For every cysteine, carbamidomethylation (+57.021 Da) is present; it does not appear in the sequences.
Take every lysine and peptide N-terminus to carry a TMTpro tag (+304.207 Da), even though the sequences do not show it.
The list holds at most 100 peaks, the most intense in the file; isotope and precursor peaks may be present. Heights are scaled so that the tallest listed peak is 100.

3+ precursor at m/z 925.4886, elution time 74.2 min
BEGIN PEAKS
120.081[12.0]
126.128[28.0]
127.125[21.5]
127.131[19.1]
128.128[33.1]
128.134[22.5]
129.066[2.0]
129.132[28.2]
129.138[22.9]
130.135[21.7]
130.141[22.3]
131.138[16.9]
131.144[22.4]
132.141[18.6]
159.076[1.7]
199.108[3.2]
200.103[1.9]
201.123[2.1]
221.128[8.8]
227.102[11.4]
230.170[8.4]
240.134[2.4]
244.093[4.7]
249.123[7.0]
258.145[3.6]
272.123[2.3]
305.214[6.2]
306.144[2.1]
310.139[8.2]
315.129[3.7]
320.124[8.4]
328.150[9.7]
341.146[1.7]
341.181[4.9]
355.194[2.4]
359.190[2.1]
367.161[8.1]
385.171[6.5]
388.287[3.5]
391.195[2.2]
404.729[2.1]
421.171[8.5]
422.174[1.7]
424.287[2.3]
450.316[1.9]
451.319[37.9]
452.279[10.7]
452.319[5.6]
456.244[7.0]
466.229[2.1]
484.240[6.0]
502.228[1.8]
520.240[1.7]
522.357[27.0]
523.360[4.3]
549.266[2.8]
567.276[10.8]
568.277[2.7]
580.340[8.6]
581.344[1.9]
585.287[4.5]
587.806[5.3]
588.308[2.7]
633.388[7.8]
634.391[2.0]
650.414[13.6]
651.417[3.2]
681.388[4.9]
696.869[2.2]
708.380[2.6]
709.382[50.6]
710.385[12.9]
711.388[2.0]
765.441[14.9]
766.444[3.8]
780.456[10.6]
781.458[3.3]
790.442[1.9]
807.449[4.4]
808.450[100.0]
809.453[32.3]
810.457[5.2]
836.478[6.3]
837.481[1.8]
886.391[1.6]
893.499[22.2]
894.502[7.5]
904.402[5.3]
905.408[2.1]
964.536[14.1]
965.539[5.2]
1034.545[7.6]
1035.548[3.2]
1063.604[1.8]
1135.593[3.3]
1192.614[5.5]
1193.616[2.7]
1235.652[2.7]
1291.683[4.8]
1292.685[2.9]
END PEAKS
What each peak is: 808.450: b4 | 709.382: b3 | 451.319: y1 | 128.128: reporter ion | 809.453: b4 M+1 | 129.132: reporter ion | 126.128: reporter ion | 522.357: y2 | 129.138: reporter ion | 128.134: reporter ion | 131.144: reporter ion | 130.141: reporter ion | 893.499: y6 | 130.135: reporter ion | 127.125: reporter ion | 127.131: reporter ion | 132.141: reporter ion | 131.138: reporter ion | 765.441: y4 | 964.536: y7 | 650.414: y3 | 710.385: b3 M+1 | 120.081: immonium F | 227.102: internal PE | 452.279: b1 | 780.456: a4 | 328.150: internal PET | 221.128: internal TF-CO | 580.340: b2 | 421.171: internal TFGD | 320.124: internal FGD | 310.139: internal PET-H2O | 633.388: y3-NH3 | 1034.545: b6 | 894.502: y6 M+1 | 249.123: internal TF | 385.171: internal PETG | 836.478: y5 | 305.214: intact tag | 484.240: internal PETGV | 452.319: y1 M+1 | 1192.614: b8 | 965.539: y7 M+1 | 810.457: b4 M+2 | 681.388: a3 | 1291.683: b9 | 244.093: internal DQ | 585.287: internal PETGVT | 523.360: y2 M+1 | 766.444: y4 M+1 | 315.129: internal ADQ | 258.145: internal TGV | 1135.593: b7 | 781.458: a4 M+1 | 651.417: y3 M+1 | 199.108: internal PE-CO | 1035.548: b6 M+1 | 1292.685: b9 M+1 | 1235.652: y10 | 1193.616: b8 M+1 | 240.134: internal TGV-H2O | 424.287: a1 | 272.123: internal GDV | 306.144: internal TFG | 201.123: internal VT | 359.190: internal TGVT | 129.066: internal AG | 711.388: b3 M+2 | 634.391: y3-NH3 M+1 | 200.103: internal QA | 581.344: b2 M+1 | 790.442: b4-H2O | 1063.604: y8 | 837.481: y5 M+1 | 422.174: internal TFGD M+1 | 159.076: internal TG
Leading candidate: FQEVPETGVTFGDVAGADQAK [99%]
PTMs: only the fixed ones
Molecular formula: C111[13C]14H194N26[15N]4O40
Calculated monoisotopic mass: 2773.4420 Da
Intensity explained: 91%
Bond coverage: 17 of 20
Order not fixed by the main ion series: P5-E6, T10-F11, G12-D13

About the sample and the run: The biological material was derived from Arabidopsis thaliana. Peptides were produced with trypsin as the protease. Spectra were recorded on Q Exactive HF using HCD fragmentation.